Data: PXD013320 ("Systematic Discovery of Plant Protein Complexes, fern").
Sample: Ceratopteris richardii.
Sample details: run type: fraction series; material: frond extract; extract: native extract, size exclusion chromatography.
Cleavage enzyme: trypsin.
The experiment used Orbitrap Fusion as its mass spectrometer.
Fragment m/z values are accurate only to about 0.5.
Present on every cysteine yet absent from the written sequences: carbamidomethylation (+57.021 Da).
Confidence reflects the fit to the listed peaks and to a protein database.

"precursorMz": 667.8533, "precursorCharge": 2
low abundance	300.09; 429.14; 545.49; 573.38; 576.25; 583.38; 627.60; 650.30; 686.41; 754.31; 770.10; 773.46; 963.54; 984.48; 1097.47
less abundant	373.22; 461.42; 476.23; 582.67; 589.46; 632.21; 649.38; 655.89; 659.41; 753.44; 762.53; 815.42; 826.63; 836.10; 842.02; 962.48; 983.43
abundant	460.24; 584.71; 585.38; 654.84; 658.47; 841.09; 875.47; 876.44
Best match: GIYWELLSPEK, probability 0.99
Modified residues: none | Molecular formula: C64H95N13O18 | Calculated monoisotopic mass: 1333.6918 Da | Precursor error: +0.2 ppm | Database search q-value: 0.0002 | Neutral mass: 1333.692 Da | Stretches of unproven order: G1-W4, P9-K11
Annotation: y3 373.22 | y4 460.24 | y4 isotope 461.42 | y5 573.38 | b5 649.38 | precursor-H2O++ 658.47 | y6 686.41 | b6 762.53 | y7 815.42 | b7 875.47 | b7 isotope 876.44 | b8 962.48 | b8 isotope 963.54